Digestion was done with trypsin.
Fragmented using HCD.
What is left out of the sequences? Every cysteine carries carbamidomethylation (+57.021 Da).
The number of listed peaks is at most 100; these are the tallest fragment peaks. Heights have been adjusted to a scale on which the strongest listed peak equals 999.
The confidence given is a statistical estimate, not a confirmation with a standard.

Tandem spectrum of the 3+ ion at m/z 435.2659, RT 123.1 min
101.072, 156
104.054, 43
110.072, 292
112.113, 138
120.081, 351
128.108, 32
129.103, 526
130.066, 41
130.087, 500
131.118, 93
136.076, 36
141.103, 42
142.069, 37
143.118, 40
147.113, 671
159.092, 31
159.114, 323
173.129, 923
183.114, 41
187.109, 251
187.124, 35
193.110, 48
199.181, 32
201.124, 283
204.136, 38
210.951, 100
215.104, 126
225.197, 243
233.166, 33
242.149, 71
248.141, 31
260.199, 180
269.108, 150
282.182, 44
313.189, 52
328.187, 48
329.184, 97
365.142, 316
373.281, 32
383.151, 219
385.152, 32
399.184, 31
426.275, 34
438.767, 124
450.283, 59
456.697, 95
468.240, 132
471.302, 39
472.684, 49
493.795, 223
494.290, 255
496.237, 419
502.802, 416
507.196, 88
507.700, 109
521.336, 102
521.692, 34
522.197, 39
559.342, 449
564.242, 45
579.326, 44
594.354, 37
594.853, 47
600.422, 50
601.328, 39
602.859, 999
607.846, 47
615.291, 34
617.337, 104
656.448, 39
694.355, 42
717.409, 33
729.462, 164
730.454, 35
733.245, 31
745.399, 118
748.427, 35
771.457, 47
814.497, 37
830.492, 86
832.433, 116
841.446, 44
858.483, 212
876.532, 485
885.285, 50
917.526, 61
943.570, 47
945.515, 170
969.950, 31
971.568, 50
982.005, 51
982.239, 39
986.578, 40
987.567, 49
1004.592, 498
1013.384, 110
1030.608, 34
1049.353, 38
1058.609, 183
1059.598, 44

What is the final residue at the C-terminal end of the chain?
Lysine (K)

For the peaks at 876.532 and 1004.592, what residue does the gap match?
gap=128.060; residue=glutamine (Q); residue mass=128.059

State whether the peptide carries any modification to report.
No, none.

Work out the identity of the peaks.
y1 at 147.113, y2 at 260.199, y3 at 373.281, y5 at 600.422, y6 at 729.462, y7 at 876.532, y7++ at 438.767, y8 at 1004.592, y8++ at 502.802, y9++ at 559.342, y10++ at 602.859, b2 at 187.109, y1-H2O at 129.103, y1-NH3 at 130.087, y8-H2O at 986.578, y8-NH3 at 987.567, y8-H2O++ at 493.795, y8-NH3++ at 494.290, y10-NH3++ at 594.354, b3-H2O at 282.182, a2 at 159.114, SI-CO internal at 173.129, SI-H2O internal at 183.114, SI internal at 201.124, IQ internal at 242.149, SIQ internal at 329.184, Q immonium at 101.072, F immonium at 120.081, y10-NH3++ M+1 at 594.853

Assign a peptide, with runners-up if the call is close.
VSIQFERALLK
Match confidence: almost certain, 99%